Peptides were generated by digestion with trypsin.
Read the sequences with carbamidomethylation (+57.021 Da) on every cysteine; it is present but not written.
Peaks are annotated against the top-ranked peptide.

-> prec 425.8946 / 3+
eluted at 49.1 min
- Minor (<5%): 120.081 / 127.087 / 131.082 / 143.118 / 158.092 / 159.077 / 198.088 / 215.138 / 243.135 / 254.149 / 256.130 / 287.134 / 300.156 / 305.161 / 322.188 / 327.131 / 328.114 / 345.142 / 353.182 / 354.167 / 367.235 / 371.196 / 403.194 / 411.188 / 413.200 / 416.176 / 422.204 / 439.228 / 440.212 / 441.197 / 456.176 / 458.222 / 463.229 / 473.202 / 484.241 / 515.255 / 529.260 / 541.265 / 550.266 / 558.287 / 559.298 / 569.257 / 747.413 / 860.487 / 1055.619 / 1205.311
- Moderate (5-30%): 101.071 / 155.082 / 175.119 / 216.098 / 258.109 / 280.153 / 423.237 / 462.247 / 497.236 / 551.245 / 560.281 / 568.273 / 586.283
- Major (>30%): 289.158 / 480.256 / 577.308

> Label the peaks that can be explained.
y1 +R = 175.12, y2 +F = 322.19, y3 +T = 423.24, y4 +G = 480.26, y5 +P = 577.31, y5²⁺ = 289.16, y7 +GL = 747.41, y10²⁺ +QEL = 559.30, b2 +AS = 159.08, b3 +Q = 287.13, b4 +E = 416.18, b5 +L = 529.26, b6 +G = 586.28, y1-NH3 = 158.09, y2-NH3 = 305.16, y4-H2O = 462.25, y4-NH3 = 463.23, y5-NH3 = 560.28, y5-H2O²⁺ = 280.15, b6-H2O = 568.27, b6-NH3 = 569.26, a2 = 131.08, a6 = 558.29, PG-CO internal = 127.09, PG internal = 155.08, SQ-H2O internal = 198.09, EL-CO internal = 215.14, SQ internal = 216.10, EL internal = 243.14, PGT internal = 256.13, QE internal = 258.11, ELG internal = 300.16, SQE-H2O internal = 327.13, SQE internal = 345.14, PGTF internal = 403.19, SQEL internal = 458.22, Imm-Q = 101.07, Imm-F = 120.08

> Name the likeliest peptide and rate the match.
ASQELGLPGTFR
Confidence: 99%

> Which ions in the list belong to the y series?
y1, y2, y3, y4, y5, y7 and y10.

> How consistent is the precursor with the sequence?
The m/z calculates to 425.8946, so the error is +0.1 ppm.

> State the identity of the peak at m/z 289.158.
Peak at m/z 289.158, assigned y5²⁺: the last 5 residues (PGTFR), charge 2+.